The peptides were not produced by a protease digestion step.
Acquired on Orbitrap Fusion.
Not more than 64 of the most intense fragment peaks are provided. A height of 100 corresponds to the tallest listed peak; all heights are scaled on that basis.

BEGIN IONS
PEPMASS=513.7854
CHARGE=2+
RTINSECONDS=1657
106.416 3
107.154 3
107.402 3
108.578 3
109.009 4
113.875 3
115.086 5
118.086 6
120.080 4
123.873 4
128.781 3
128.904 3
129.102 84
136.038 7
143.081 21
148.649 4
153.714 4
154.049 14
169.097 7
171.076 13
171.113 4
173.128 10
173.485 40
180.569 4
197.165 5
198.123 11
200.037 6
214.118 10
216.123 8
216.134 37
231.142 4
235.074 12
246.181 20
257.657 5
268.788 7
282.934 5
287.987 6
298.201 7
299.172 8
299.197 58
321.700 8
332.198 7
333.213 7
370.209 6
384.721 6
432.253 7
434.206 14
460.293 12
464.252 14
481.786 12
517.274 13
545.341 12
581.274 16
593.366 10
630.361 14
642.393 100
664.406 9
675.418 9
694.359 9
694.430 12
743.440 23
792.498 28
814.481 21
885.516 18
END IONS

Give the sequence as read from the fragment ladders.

A neutral mass of 1025.556 Da follows from the precursor at m/z 513.7854 with charge 2+.

Take water plus a proton (19.018) as the start and read the y series from the C-terminus:
y1 118.086: +99.068 = V
y2 246.181: +128.095 = K
y3 333.213: +87.032 = S
y5 593.366: +260.153 = a gap that could be F + L/I
y6 664.406: +71.040 = A
y7 792.498: +128.092 = K
The gap from the last y ion to the whole peptide (MH+) is 234.07, which corresponds to a gap that could be C + M, or M(+15.99) + S

Here is the b series, read from the N-terminus and starting from a proton (1.007):
b2 235.074: +234.067 = a gap that could be C + M, or M(+15.99) + S
b4 434.206: +199.132 = a gap that could be A + K
b5 581.274: +147.068 = F
b6 694.359: +113.085 = L/I
Last b ion to whole peptide (MH+, less water): 314.19 = a gap that could be K + W

The steps fix [234.067 Da]KAFLSKV, where a mass stands for residues that they leave open. Leu and Ile weigh the same, so both are written L.

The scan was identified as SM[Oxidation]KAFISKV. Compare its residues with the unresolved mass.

- SM[Oxidation]: calculated 234.067, observed 234.067
Its calculated mass is 1025.558 Da, and the precursor gives 1025.556.

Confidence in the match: secure
Ion assignments: 792.498: y7; 246.181: y2; 581.274: b5; 434.206: b4; 630.361: b6-CH4SO; 171.076: b2-CH4SO; 517.274: b5-CH4SO; 235.074: b2; 481.786: p-CH4SO++; 593.366: y5; 694.359: b6; 664.406: y6; 299.172: b3-CH4SO; 333.213: y3; 370.209: b4-CH4SO; 118.086: y1; 120.080: imm(F)